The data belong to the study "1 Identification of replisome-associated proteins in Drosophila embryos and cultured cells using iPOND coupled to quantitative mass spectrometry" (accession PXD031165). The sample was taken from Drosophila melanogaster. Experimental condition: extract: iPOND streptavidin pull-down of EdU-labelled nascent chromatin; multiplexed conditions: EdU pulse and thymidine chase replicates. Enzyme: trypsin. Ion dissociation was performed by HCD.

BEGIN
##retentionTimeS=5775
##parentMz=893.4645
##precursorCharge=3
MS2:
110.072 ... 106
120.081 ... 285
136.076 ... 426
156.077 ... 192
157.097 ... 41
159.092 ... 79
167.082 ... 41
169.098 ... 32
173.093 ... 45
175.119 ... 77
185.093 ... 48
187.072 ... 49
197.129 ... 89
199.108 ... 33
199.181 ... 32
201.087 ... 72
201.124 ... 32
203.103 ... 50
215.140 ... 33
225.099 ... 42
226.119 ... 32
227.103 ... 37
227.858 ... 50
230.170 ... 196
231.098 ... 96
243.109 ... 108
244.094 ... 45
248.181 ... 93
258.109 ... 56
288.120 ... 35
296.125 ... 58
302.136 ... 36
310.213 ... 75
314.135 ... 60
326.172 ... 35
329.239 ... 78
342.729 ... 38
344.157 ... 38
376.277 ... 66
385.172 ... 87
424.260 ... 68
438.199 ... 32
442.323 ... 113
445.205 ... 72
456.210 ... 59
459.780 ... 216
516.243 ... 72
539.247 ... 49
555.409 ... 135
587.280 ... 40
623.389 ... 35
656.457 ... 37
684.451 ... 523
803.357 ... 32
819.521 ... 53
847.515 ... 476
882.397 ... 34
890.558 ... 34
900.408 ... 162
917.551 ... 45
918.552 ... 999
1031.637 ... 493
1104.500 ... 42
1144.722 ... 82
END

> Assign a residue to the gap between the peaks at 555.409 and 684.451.
The residue matching the gap of 129.042 is glutamate (E), residue mass 129.043.

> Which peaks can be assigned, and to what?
{"y1": 156.077, "y2": 243.109, "y3": 344.157, "y4": 445.205, "y5": 516.243, "y6": 587.280, "y8": 803.357, "y9": 900.408, "y11": 1104.500, "b1": 329.239, "b2": 442.323, "b3": 555.409, "b4": 684.451, "b5": 847.515, "b6": 918.552, "b7": 1031.637, "b8": 1144.722, "y2-H2O": 225.099, "y9-H2O": 882.397, "a4": 656.457, "a5": 819.521, "a6": 890.558, "int. PS-CO": 157.097, "int. PS-H2O": 167.082, "int. AT": 173.093, "int. PS": 185.093, "int. EG": 187.072, "int. IT-H2O": 197.129, "int. EA": 201.087, "int. TT": 203.103, "int. IT": 215.140, "int. TE": 231.098, "int. AEG": 258.109, "int. SEA": 288.120, "int. PSE-H2O": 296.125, "int. TEA": 302.136, "int. PSE": 314.135, "int. PSEA": 385.172, "int. PSEAA": 456.210, "Imm-H": 110.072, "Imm-F": 120.081, "Imm-Y": 136.076, "tag ion": 230.170}

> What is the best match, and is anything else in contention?
[TMT6plex]-VILEYALITEAEGFPSEAATTSH
Match confidence: almost certain
Close rivals: -

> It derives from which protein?
Protein yippee (Ype, Q9XZF0), residues 99 to 121.

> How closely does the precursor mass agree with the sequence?
Taking 893.4636 as the calculated m/z, the error equals +1.0 ppm.